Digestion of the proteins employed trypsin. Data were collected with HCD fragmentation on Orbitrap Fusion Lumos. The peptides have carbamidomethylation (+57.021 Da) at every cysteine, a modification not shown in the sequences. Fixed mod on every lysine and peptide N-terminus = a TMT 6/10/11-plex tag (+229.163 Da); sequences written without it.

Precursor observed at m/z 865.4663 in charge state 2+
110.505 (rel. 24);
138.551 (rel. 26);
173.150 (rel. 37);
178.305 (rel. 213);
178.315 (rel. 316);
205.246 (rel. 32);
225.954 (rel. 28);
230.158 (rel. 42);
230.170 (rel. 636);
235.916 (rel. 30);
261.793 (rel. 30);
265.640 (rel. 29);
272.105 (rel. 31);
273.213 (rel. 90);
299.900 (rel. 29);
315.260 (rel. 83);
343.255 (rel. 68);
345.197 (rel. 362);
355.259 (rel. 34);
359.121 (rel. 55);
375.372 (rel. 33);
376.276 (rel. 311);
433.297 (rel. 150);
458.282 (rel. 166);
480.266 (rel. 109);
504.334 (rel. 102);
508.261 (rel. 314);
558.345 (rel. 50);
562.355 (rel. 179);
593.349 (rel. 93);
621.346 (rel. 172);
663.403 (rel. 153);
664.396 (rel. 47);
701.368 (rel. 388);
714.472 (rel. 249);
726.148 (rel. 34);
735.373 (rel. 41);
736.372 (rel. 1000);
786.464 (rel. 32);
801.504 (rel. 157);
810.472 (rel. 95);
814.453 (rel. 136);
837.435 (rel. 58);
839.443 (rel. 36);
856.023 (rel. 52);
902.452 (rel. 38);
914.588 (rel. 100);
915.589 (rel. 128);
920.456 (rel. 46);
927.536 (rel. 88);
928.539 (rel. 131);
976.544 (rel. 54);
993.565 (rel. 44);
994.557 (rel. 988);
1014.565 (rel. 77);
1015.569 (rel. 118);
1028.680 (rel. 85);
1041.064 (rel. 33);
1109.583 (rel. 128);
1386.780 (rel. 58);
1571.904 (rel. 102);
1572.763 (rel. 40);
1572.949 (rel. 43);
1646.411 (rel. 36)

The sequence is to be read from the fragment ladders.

The precursor's neutral mass is 1728.918 Da, given m/z 865.4663 and charge 2+.

Beginning at water plus a proton (19.018), read the y ions from the C-terminus:
y1 376.276: +357.258 = K(+229.16)
y2 562.355: +186.079 = W
y3 663.403: +101.048 = T
y4 810.472: +147.069 = F
y6 994.557: +184.085 = perhaps P + S (order unknown)
y7 1109.583: +115.026 = D
The last y ion falls 620.34 short of MH+, which corresponds to an open gap

The b ions, taken from the N-terminus, build up from a proton (1.007):
b1 345.197: +344.190 = D with the terminal +229.16
b2 508.261: +163.064 = Y
b3 621.346: +113.085 = L/I
b4 736.372: +115.026 = D
b6 920.456: +184.084 = perhaps P + S (order unknown)

Partial sequence: DYLD[184.084 Da]FTWK. L stands for leucine or isoleucine, which have the same mass.

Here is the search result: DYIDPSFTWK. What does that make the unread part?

PS weighs 184.085, for the gap of 184.084.
Total: 1728.913 Da calculated, 1728.918 Da from the precursor.

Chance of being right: 0.99
Fragment matches: 376.276: y_1 | 562.355: y_2 | 663.403: y_3 | 810.472: y_4 | 994.557: y_6 | 1109.583: y_7 | 345.197: b_1 | 508.261: b_2 | 621.346: b_3 | 736.372: b_4 | 920.456: b_6 | 976.544: y_6-H2O | 902.452: b_6-H2O | 480.266: a_2 | 593.349: a_3 | 230.170: cleaved tag
Probably mixed in: LDQDILSPLAGK (2+), giving 433.297: y_2 | 458.282: b_2 | 504.334: y_3 | 701.368: b_4 | 714.472: y_5 | 801.504: y_6 | 814.453: b_5 | 914.588: y_7 | 927.536: b_6 | 1014.565: b_7